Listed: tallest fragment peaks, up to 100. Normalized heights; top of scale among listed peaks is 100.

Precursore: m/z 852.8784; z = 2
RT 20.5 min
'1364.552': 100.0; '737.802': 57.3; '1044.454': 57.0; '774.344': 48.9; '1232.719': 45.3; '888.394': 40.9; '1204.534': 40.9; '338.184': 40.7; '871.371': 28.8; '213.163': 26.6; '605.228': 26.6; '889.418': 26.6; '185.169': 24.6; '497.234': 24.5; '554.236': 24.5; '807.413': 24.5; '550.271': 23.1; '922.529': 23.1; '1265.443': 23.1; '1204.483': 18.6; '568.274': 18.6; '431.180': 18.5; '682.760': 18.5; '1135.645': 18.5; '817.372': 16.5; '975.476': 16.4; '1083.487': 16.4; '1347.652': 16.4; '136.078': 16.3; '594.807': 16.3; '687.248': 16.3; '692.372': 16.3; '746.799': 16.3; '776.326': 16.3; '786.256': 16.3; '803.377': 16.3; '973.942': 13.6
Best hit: VLQC[Carbamidomethyl]C[Carbamidomethyl]GVNGYTDYR
How sure: 99%
Modified residues: carbamidomethylation on C4 and carbamidomethylation on C5
Calculated monoisotopic mass: 1703.7396 Da
Mass error: +1.6 ppm
Cleavages seen: 8 of 13
Residues the ladder does not order: V1-L2, G6-V7, G9-Y10, T11-D12, Y13-R14
Assigned peaks: y11 = 1364.552 | y12-H2O++ = 737.802 | y9 = 1044.454 | y6 = 774.344 | y7 = 888.394 | y2 = 338.184 | y7-NH3 = 871.371 | b2 = 213.163 | a2 = 185.169 | y4 = 554.236 | y10 = 1204.483 | y11++ = 682.760 | b7 = 817.372 | imm. Y = 136.078 | y12++ = 746.799

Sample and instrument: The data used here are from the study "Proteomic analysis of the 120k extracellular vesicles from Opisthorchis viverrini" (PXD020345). The sample derives from Opisthorchis viverrini. Sample conditions: material: 120k extracellular vesicles from adult worm excretory/secretory products; medium: RPMI 1640 with 1% glucose; extract: intravesicular cargo proteins (sonication release); fraction: gel slice 3. Protein cleavage by trypsin. Run on TripleTOF 6600.